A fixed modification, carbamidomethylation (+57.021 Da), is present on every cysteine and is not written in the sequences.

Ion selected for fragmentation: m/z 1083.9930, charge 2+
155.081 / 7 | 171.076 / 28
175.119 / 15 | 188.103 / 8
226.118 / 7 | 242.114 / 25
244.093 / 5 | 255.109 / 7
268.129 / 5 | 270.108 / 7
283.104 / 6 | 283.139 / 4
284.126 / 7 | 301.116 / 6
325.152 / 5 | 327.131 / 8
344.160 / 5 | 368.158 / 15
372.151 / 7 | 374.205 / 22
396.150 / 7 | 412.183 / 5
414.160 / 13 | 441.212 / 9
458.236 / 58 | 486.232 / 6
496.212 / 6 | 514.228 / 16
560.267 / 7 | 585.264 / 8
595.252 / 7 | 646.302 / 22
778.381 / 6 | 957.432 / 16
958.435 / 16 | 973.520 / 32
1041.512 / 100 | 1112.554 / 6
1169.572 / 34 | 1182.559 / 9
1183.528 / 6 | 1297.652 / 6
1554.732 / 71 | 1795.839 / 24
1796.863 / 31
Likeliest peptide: GDAGAP[+15.9949]GAP[+15.9949]GSQGAPGLQGMPGER (about even)
Precursor neutral mass: 2165.971 Da
Annotation: int PG = 155.08, int P[+15.9949]G = 171.08, y1 = 175.12, int GAP = 226.12, int GAP[+15.9949] = 242.11, b3 = 244.09, b4-H2O = 283.10, int GAPG = 283.14, int PGE = 284.13, b4 = 301.12, y3-NH3 = 344.16, b5 = 372.15, int P[+15.9949]GAP[+15.9949]G = 412.18, y4-NH3 = 441.21, y4 = 458.24, int P[+15.9949]GSQGA = 514.23, b8-H2O = 595.25, y6 = 646.30, y10 = 1041.51, y11 = 1112.55, y12 = 1169.57, y16 = 1554.73, y19 = 1795.84

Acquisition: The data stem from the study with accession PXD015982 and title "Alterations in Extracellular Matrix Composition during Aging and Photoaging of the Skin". The material is from Homo sapiens. Sample details: material: skin, hip. The digestion used trypsin. Data acquired on LTQ Orbitrap Velos.